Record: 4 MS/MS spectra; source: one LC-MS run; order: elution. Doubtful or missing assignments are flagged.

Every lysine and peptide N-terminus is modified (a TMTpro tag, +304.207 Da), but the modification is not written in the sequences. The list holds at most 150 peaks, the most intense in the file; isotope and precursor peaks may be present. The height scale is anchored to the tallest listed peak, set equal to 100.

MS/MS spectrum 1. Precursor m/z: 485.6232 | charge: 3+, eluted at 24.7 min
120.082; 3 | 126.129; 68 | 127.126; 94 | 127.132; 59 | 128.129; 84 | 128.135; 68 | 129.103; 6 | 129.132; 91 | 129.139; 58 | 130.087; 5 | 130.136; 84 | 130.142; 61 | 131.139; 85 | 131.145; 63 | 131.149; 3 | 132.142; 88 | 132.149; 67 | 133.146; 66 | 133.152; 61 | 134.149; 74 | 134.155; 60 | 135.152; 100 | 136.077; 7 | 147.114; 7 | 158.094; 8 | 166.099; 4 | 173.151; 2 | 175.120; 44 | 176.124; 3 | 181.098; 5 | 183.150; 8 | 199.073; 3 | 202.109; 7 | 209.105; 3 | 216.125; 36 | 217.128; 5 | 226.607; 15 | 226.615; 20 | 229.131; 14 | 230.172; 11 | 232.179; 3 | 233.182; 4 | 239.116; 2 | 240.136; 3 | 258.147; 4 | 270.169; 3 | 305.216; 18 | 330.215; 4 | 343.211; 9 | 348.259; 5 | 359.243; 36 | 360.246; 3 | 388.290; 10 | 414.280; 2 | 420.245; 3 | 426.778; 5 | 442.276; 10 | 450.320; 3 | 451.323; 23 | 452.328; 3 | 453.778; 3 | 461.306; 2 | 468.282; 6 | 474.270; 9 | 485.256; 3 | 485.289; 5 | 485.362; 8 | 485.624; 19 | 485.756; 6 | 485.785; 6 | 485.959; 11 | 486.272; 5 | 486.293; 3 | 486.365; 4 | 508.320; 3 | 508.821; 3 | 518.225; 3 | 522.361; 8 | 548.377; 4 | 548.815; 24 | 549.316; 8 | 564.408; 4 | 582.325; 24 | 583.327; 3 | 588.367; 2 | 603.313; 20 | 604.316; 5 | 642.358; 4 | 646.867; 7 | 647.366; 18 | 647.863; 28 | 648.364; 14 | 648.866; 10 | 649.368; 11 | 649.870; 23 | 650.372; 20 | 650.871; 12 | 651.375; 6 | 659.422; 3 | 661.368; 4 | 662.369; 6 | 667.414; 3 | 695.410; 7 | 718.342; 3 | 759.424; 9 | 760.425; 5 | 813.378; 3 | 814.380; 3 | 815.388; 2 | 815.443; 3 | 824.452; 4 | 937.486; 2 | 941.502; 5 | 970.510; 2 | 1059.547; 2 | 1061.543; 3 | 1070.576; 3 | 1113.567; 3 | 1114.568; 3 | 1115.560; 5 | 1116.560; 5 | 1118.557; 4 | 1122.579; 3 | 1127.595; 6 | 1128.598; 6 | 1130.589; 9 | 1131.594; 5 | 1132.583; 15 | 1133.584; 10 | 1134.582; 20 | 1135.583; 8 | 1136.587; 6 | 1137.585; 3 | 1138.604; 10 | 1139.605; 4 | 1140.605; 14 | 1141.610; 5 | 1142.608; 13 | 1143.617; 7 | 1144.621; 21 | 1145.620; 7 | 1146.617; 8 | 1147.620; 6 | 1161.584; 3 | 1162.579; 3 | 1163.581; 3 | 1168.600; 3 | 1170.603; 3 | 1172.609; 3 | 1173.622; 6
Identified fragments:
ion	m/z
y1	175.12
y3	359.24
y4	474.27
y5	603.31
y6	718.34
b2 2+	426.78
b4 2+	548.82
y1-NH3	158.09
y2-NH3	229.13
parent 3+	485.62
intact tag	305.22
tag reporter	126.13
tag reporter	127.13
tag reporter	127.13
tag reporter	128.13
tag reporter	128.14
tag reporter	129.13
tag reporter	129.14
tag reporter	130.14
tag reporter	130.14
tag reporter	131.14
tag reporter	131.15
tag reporter	131.15
tag reporter	132.14
tag reporter	132.15
tag reporter	133.15
tag reporter	133.15
tag reporter	134.15
tag reporter	134.16
tag reporter	135.15
y1 13C	176.12
y3 13C	360.25
parent 3+ 13C	485.96
parent 3+ 13C2	486.29
b4 2+ 13C	549.32
y5 13C	604.32
Putative peptide: KDEDIAR (prob. 0.80)

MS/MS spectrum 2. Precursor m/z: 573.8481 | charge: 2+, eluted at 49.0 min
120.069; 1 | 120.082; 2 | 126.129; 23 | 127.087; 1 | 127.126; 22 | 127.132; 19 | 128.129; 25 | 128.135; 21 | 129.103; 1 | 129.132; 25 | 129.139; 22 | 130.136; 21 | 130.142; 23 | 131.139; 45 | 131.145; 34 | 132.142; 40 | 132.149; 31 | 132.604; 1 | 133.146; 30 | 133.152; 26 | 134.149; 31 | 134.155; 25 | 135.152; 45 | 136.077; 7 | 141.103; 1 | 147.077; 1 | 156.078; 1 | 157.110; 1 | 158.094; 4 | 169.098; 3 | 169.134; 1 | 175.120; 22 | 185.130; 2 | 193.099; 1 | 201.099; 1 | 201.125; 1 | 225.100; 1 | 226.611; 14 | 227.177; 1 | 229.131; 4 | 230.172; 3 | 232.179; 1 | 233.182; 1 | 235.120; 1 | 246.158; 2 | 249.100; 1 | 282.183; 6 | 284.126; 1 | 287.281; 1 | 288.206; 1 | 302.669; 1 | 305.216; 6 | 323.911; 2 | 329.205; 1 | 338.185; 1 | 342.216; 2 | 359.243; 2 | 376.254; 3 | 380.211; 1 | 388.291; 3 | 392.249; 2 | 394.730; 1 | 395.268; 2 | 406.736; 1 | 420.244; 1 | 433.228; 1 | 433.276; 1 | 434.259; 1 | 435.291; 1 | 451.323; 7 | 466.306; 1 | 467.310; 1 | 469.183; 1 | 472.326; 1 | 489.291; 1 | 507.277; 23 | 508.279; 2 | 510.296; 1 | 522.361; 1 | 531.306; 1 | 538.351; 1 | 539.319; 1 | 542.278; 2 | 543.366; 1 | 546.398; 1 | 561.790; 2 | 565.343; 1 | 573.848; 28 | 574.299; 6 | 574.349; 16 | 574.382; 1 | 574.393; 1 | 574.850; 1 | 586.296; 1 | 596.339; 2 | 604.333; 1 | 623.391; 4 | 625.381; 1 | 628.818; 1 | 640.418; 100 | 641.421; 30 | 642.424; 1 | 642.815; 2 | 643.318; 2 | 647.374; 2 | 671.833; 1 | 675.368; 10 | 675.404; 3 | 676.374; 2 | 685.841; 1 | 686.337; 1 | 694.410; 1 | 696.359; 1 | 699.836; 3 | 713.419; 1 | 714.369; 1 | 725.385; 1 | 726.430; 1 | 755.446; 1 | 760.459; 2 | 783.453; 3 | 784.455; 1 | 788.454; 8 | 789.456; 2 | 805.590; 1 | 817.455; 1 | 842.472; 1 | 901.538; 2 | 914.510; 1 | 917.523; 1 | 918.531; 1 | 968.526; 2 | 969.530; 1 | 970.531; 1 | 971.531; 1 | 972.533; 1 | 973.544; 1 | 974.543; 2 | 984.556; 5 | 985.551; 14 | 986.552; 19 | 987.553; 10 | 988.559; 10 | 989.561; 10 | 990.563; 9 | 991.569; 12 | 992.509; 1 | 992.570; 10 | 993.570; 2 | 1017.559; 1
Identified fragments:
ion	m/z
y1	175.12
y2	246.16
y3	359.24
y4	472.33
y5	543.37
y6	640.42
y7	755.45
b1	392.25
b2	507.28
b3	604.33
b4	675.37
b5	788.45
b6	901.54
y1-H2O	157.11
y1-NH3	158.09
y2-NH3	229.13
y3-NH3	342.22
y6-NH3	623.39
a4	647.37
a5	760.46
parent 2+	573.85
PA-CO internal	141.10
PA internal	169.10
AL internal	185.13
LL internal	227.18
PAL internal	282.18
DPA internal	284.13
PALL internal	395.27
PALLA internal	466.31
intact tag	305.22
tag reporter	126.13
tag reporter	127.13
tag reporter	127.13
tag reporter	128.13
tag reporter	128.14
tag reporter	129.13
tag reporter	129.14
tag reporter	130.14
tag reporter	130.14
tag reporter	131.14
tag reporter	131.15
tag reporter	132.14
tag reporter	132.15
tag reporter	133.15
tag reporter	133.15
tag reporter	134.15
tag reporter	134.16
tag reporter	135.15
PALLA internal 13C	467.31
b2 13C	508.28
parent 2+ 13C	574.35
parent 2+ 13C2	574.85
y6 13C	641.42
y6 13C2	642.42
b4 13C	676.37
b5 13C	789.46
Putative peptide: SDPALLAR (prob. 0.90)

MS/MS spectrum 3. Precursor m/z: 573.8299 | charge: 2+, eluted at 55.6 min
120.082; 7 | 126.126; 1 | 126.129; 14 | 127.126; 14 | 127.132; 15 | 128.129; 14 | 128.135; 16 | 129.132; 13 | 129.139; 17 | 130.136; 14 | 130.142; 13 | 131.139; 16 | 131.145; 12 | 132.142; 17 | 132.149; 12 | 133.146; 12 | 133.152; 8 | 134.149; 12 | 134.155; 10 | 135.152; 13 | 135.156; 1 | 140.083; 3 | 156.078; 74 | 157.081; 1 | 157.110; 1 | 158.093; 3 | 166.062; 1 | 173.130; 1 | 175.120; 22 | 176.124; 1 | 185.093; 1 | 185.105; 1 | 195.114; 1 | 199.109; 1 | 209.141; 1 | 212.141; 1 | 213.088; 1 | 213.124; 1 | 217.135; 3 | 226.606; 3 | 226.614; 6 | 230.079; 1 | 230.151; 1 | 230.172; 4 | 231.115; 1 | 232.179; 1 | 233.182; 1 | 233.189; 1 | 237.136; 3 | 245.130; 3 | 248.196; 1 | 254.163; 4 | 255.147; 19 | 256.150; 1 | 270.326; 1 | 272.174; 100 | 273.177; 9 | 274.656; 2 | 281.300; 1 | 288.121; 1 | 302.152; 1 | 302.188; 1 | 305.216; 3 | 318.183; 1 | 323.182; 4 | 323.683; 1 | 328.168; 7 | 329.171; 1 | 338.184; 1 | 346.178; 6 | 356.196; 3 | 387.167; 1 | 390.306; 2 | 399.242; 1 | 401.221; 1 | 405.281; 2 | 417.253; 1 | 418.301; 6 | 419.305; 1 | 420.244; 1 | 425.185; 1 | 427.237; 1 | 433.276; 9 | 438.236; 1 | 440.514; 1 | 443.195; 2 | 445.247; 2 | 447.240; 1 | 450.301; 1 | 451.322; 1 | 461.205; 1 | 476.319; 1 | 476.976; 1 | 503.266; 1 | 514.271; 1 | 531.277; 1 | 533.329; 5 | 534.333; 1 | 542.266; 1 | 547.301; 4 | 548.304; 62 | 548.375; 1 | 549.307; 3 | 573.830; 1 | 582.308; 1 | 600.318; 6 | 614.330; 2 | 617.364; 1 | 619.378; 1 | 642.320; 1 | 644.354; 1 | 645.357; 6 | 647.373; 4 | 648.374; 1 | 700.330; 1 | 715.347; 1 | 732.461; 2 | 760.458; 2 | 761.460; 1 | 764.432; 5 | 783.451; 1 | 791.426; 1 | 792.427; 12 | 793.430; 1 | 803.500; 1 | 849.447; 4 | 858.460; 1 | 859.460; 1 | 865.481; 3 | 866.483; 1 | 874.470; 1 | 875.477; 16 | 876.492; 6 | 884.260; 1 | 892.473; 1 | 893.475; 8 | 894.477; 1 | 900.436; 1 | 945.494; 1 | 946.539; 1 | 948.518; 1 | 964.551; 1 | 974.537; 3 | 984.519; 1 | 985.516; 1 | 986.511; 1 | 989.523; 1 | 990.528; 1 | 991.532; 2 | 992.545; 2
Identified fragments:
ion	m/z
y1	175.12
y2	272.17
y5	614.33
b1	418.30
b2	533.33
b3	647.37
b4	760.46
y1-H2O	157.11
y1-NH3	158.09
y2-H2O	254.16
y2-NH3	255.15
b5-NH3	858.46
a1	390.31
a3	619.38
a4	732.46
parent 2+	573.83
intact tag	305.22
tag reporter	126.13
tag reporter	126.13
tag reporter	127.13
tag reporter	127.13
tag reporter	128.13
tag reporter	128.14
tag reporter	129.13
tag reporter	129.14
tag reporter	130.14
tag reporter	130.14
tag reporter	131.14
tag reporter	131.15
tag reporter	132.14
tag reporter	132.15
tag reporter	133.15
tag reporter	133.15
tag reporter	134.15
tag reporter	134.16
tag reporter	135.15
tag reporter	135.16
y1 13C	176.12
y2-NH3 13C	256.15
y2 13C	273.18
b1 13C	419.31
b2 13C	534.33
b3 13C	648.37
b4 13C	761.46
b5-NH3 13C	859.46
Putative peptide: IDNLDPR (prob. 0.85)

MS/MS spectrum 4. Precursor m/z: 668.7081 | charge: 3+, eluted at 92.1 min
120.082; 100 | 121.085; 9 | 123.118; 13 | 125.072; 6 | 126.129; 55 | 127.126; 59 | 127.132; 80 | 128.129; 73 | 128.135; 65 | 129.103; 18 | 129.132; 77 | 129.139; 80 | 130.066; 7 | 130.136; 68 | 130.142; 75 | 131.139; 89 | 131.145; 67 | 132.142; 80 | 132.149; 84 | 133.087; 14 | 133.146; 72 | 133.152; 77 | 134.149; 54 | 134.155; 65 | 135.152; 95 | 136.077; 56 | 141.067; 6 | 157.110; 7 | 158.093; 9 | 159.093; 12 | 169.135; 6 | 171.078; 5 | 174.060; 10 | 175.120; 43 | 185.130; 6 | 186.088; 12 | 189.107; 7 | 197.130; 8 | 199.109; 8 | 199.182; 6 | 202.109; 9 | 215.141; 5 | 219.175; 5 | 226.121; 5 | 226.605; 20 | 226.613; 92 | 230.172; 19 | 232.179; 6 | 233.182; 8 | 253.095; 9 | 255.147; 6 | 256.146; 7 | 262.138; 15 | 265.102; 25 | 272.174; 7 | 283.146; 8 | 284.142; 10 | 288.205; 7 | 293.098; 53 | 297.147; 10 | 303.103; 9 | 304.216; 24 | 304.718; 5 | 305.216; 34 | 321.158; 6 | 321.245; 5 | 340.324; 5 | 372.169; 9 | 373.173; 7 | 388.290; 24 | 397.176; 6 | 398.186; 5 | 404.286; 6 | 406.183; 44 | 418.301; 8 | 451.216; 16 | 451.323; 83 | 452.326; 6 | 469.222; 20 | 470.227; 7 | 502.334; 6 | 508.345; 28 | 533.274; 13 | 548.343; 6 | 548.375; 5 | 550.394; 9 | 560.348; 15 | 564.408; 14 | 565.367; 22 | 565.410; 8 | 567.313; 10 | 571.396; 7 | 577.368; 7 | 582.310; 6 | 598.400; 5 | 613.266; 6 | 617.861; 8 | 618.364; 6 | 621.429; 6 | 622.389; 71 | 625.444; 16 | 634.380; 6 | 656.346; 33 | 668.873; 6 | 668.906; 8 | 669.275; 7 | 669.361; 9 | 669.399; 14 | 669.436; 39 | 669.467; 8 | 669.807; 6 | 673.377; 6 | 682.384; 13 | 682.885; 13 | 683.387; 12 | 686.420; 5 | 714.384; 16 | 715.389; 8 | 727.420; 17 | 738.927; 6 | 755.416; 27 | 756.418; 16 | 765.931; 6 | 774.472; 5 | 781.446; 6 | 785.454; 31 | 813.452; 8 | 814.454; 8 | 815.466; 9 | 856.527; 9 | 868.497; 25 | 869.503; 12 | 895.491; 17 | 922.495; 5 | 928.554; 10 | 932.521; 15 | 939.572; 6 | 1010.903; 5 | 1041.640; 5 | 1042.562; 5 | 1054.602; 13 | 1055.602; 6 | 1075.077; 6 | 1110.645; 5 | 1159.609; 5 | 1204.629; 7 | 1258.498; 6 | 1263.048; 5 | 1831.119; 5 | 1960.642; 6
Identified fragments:
ion	m/z
y1	175.12
y5	727.42
y7	939.57
y8	1054.60
b2	567.31
b3	714.38
b4	813.45
b6 2+	533.27
y1-H2O	157.11
y1-NH3	158.09
y2-NH3	321.16
a4	785.45
Imm-F	120.08
Imm-Y	136.08
intact tag	305.22
tag reporter	126.13
tag reporter	127.13
tag reporter	127.13
tag reporter	128.13
tag reporter	128.14
tag reporter	129.13
tag reporter	129.14
tag reporter	130.14
tag reporter	130.14
tag reporter	131.14
tag reporter	131.15
tag reporter	132.14
tag reporter	132.15
tag reporter	133.15
tag reporter	133.15
tag reporter	134.15
tag reporter	134.16
tag reporter	135.15
Imm-F 13C	121.09
b3 13C	715.39
b4 13C	814.45
y8 13C	1055.60
Putative peptide: FDFVHDLVLYLYR (prob. 0.80)

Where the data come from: The sample originates from Mus musculus. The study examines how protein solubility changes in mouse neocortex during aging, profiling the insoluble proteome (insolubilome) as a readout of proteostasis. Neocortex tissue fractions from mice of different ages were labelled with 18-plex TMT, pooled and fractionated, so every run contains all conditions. Conditions of this sample: run type: fraction series; material: neocortex; fraction: basic pH fraction 54. Proteins were digested with trypsin. Tandem mass spectra were obtained on Orbitrap Exploris 480 by means of HCD fragmentation.